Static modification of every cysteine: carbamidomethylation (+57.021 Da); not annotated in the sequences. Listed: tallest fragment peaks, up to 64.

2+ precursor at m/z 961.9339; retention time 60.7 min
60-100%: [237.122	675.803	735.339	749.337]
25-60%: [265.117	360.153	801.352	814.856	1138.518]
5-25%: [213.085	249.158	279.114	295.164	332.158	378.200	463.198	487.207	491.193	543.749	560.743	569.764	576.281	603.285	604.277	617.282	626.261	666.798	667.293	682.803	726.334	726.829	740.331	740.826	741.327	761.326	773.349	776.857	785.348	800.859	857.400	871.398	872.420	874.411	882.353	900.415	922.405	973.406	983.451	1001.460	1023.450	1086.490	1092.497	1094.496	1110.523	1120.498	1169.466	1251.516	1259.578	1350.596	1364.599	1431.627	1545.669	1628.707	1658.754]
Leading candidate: TYLNGDHVTHPDFMLY
Estimated confidence: confident
Mods: none
Molecular formula: C88H123N21O26S
Calculated mass: 1921.8669 Da
Species: Schistosoma japonicum
Observed mass: 1921.853 Da
Order taken from the database: T1-Y2, G5-D6, P11-D12
Ions assigned: {"295.164": "y2 +LY", "785.348": "y6", "922.405": "y7 +H", "1023.450": "y8 +T", "1259.578": "y10 +HV", "1431.627": "y12 +GD", "1545.669": "y13 +N", "1658.754": "y14 +L", "265.117": "b2 +TY", "378.200": "b3 +L", "801.352": "b7", "900.415": "b8 +V", "1001.460": "b9 +T", "1138.518": "b10 +H", "569.764": "b10^2", "1350.596": "b12 +PD", "675.803": "b12^2", "749.337": "b13^2 +F", "1628.707": "b14 +M", "814.856": "b14^2", "871.398": "b15^2 +L", "983.451": "b9-18", "666.798": "b12-18^2", "667.293": "b12-17^2", "740.331": "b13-18^2", "740.826": "b13-17^2", "237.122": "a2", "773.349": "a7", "872.420": "a8", "1110.523": "a10", "213.085": "int. PD", "279.114": "int. FM", "360.153": "int. PDF", "491.193": "int. PDFM", "604.277": "int. PDFML", "741.327": "b13-17^2 iso1"}

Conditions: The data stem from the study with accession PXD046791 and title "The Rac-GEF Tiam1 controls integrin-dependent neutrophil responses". Source organism: Mus musculus. The study asks how the Rac-GEF Tiam1 controls neutrophil adhesion, migration and effector responses. Proteins binding nucleotide-free GST-Rac1-G15A were pulled down from fMLP-stimulated wild type and Tiam1 knockout mouse neutrophils and identified by mass spectrometry. Sample conditions: material: neutrophils; treatment: fMLP; bait GST-Rac1-G15A; extract: GST-Rac1-G15A pull-down, high-pH reversed-phase fractions. Digestion of the proteins employed trypsin. The instrument was Orbitrap Fusion Lumos, and the fragmentation method was HCD.